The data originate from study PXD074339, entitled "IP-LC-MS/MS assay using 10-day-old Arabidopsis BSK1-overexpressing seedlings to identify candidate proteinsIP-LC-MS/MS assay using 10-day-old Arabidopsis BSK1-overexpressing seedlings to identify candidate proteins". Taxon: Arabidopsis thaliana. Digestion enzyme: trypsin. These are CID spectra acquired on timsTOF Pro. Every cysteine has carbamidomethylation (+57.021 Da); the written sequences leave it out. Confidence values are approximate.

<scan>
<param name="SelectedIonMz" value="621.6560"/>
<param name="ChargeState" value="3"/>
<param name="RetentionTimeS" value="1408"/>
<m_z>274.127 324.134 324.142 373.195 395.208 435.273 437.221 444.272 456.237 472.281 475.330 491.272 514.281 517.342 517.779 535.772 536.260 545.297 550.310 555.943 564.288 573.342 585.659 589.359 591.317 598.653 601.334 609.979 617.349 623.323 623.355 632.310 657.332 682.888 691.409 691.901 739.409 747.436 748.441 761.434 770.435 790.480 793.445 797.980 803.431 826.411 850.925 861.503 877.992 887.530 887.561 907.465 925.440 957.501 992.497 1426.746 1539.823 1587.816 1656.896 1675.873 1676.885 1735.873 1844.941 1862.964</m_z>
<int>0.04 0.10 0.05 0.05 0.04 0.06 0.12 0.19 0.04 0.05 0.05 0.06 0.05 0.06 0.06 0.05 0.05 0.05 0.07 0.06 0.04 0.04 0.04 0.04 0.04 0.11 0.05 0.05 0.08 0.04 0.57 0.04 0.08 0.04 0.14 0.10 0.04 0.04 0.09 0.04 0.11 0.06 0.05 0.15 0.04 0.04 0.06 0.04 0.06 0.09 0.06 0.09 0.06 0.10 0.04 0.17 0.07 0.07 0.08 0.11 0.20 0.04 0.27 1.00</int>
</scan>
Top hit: ADHLLKDYCTEKLEK
Match confidence: 0.90
Modified residues: only the fixed ones | Calculated mass: 1861.9244 Da | Explained intensity: 35% | Bond coverage: 9 of 14 | Neutral mass: 1861.946 Da
Peak annotations: 1862.964 = parent, 1676.885 = y13, 1426.746 = y11, 437.221 = b4, 324.134 = b3, 907.465 = y7, 657.332 = y10^2, 1587.816 = b13, 550.310 = b5, 1539.823 = y12, 517.342 = y4, 535.772 = y8^2, 747.436 = y6